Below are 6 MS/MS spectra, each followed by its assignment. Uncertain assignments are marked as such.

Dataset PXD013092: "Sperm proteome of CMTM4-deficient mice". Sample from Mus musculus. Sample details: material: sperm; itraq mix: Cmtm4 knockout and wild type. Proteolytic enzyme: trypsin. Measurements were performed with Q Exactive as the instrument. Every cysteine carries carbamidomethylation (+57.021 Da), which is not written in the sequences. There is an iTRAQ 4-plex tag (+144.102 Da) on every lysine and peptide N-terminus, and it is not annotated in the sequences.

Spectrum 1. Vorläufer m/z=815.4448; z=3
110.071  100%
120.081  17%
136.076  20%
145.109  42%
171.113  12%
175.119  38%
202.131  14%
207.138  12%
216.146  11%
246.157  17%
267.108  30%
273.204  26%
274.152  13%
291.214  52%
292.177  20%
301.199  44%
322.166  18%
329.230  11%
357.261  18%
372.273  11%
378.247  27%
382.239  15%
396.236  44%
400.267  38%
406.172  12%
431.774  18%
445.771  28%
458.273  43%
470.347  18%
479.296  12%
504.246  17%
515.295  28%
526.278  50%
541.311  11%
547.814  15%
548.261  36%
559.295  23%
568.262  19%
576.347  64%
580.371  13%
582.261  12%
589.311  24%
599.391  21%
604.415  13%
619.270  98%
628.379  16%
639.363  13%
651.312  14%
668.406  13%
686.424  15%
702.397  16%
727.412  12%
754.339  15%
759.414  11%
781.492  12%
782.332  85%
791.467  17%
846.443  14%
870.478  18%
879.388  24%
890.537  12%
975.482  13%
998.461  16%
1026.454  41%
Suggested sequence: KYPNVFGIGDCTNLPTSK as its M+1 isotope, probability 0.85
Modifications: only the fixed ones | Bond coverage: 8 of 17 | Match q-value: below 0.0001 | Protein: Sulfide:quinone oxidoreductase, mitochondrial (Sqor, Q9R112) | Precursor neutral mass: 2443.313 Da (M+1 peak)
Peak annotations: 120.081 immonium F, 136.076 immonium Y, 145.109 cleaved tag, 273.204 y1-H2O, 291.214 y1, 378.247 y2, 396.236 b4++, 445.771 b5++, 479.296 y3, 547.814 b7++, 576.347 y4, 580.371 b2, 791.467 b4, 890.537 b5

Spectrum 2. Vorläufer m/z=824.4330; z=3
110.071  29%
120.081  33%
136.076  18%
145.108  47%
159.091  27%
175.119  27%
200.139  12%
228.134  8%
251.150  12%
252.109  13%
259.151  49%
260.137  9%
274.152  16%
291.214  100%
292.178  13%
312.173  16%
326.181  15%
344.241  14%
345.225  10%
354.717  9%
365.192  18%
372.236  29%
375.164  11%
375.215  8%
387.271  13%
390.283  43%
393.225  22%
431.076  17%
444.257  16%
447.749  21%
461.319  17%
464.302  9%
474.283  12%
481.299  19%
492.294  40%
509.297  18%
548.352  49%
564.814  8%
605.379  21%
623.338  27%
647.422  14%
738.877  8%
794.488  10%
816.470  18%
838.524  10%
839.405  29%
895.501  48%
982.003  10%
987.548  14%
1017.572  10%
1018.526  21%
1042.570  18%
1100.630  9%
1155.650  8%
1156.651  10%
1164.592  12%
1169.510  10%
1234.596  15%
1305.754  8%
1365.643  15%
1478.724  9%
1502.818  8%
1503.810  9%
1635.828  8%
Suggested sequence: NLHNITGVLMTDSDFVSAVK plus a sodium ion in place of a proton (+21.982 Da), site not determined, probability 0.90
Precursor neutral mass: 2470.277 Da
Peak annotations: 110.071 immonium H, 120.081 immonium F, 145.108 cleaved tag, 200.139 int NI-CO, 228.134 int NI, 251.150 int LH, 252.109 int HN, 259.151 b1, 291.214 y1, 312.173 b4++, 344.241 a2, 365.192 int LHN, 372.236 b2, 390.283 y2, 447.749 b7++, 461.319 y3, 481.299 a3, 509.297 b3, 548.352 y4, 623.338 b4, 647.422 y5, 794.488 y6, 839.405 b14++, 982.003 y17++, 1018.526 y8, 1234.596 y10, 1365.643 y11, 1478.724 y12

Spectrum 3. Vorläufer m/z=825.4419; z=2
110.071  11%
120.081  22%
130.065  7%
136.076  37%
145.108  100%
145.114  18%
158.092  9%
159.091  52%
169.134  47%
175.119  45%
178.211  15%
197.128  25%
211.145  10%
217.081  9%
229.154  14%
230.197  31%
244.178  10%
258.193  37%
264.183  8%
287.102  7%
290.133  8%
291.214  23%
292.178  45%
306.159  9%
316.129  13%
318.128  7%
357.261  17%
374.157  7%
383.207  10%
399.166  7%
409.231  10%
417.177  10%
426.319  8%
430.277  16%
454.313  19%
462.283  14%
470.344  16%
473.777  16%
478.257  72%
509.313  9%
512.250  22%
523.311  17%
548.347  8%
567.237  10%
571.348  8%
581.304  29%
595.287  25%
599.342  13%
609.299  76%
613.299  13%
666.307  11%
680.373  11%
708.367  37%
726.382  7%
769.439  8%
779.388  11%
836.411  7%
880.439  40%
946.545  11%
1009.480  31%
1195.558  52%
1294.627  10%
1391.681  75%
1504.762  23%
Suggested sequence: LPVWETIVCTMR as its M+1 isotope, probability 0.99
Modifications: only the fixed ones | Bond coverage: 10 of 11 | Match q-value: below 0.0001 | Protein: AH receptor-interacting protein (Aip, O08915) | Precursor neutral mass: 1648.869 Da (M+1 peak)
Peak annotations: 145.108 cleaved tag, 158.092 y1-NH3, 159.091 immonium W, 175.119 y1, 230.197 a1, 258.193 b1, 306.159 y2, 383.207 int PVW, 399.166 int WET-H2O, 417.177 int WET, 426.319 a3, 454.313 b3, 512.250 int PVWE, 567.237 y4, 613.299 int PVWET, 666.307 y5, 726.382 int PVWETI, 769.439 b5, 779.388 y6, 880.439 y7, 1009.480 y8, 1195.558 y9, 1294.627 y10, 1391.681 y11

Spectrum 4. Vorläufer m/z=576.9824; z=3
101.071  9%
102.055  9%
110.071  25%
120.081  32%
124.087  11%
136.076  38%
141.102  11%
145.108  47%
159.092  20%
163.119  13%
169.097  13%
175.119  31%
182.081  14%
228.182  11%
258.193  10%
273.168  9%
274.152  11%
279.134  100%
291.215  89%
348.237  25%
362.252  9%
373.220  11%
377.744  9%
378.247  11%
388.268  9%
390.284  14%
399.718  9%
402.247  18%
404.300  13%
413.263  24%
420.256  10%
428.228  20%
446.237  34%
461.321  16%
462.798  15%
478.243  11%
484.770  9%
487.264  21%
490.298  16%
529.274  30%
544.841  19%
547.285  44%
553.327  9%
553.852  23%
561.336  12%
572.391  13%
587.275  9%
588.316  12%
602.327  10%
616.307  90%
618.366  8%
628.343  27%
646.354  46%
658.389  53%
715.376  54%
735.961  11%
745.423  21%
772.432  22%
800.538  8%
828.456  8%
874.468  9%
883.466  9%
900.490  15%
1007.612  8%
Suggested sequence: EVNEVIQNPATITR as its M+1 isotope, probability 0.99
Modifications: only the fixed ones | Bond coverage: 11 of 13 | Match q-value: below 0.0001 | Protein: E3 ubiquitin-protein ligase ARIH1 (Arih1, Q9Z1K5) | Precursor neutral mass: 1727.925 Da (M+1 peak)
Peak annotations: 101.071 immonium Q, 102.055 immonium E, 145.108 cleaved tag, 175.119 y1, 274.152 b1, 373.220 b2, 487.264 b3, 490.298 y4, 561.336 y5, 616.307 b4, 658.389 y6, 715.376 b5, 772.432 y7, 828.456 b6, 883.466 y8-NH3, 900.490 y8

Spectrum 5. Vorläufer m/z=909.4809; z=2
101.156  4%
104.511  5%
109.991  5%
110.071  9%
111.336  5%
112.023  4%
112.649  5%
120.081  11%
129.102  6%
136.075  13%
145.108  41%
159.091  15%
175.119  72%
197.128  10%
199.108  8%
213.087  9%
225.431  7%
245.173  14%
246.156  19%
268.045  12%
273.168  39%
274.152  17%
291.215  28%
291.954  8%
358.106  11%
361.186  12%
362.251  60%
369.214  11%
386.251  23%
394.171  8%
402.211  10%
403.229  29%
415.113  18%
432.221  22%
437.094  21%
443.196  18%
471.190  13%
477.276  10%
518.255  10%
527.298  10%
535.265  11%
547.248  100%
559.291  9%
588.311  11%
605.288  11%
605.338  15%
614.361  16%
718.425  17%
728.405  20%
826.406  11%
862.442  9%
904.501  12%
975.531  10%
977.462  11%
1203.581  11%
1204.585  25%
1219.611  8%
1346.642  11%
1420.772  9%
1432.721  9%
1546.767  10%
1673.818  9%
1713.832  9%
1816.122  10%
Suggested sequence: QLIDNILEESDIDR as its M+1 isotope, probability 0.90
Modifications: only the fixed ones | Bond coverage: 8 of 13 | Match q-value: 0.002 | Protein: Calcium and integrin-binding protein 1 (Cib1, Q9Z0F4) | Precursor neutral mass: 1816.947 Da (M+1 peak)
Peak annotations: 145.108 cleaved tag, 175.119 y1, 245.173 a1, 273.168 b1, 386.251 b2, 403.229 y3, 518.255 y4, 605.288 y5, 614.361 b4, 728.405 b5, 1203.581 y10, 1204.585 y10 13C

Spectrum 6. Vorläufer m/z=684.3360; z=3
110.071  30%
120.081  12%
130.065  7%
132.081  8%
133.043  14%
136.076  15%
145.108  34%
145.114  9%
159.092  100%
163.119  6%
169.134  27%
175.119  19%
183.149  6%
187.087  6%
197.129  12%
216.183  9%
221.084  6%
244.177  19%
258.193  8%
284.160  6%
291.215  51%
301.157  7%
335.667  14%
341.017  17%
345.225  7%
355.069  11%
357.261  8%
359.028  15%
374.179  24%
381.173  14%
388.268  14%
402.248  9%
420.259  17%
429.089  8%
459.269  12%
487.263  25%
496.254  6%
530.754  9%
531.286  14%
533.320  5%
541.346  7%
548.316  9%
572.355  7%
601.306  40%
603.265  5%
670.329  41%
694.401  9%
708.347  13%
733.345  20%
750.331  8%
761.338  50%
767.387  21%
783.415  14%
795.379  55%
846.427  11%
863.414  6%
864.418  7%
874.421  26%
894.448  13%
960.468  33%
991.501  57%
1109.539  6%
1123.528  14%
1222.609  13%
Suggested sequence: NN[+0.9840]INCLWPVSCQEK, probability 0.60 / N[+0.9840]NINCLWPVSCQEK, probability 0.35
Positional isomers that this scan does not fully resolve.
Protein: Lymphocyte antigen 6E (Ly6e, Q64253) | Precursor neutral mass: 2049.986 Da
Peak annotations for the first candidate: 133.043 immonium C(cam), 145.108 cleaved tag, 159.092 immonium W, 169.134 int PV-CO, 197.129 int PV, 284.160 int PVS, 291.215 y1, 374.179 b2, 402.248 y2-H2O, 420.259 y2, 459.269 a3, 487.263 b3, 496.254 y7++, 531.286 y3-NH3, 548.316 y3, 601.306 b4, 708.347 y4, 733.345 a5, 761.338 b5, 795.379 y5, 846.427 a6, 874.421 b6, 894.448 y6, 991.501 y7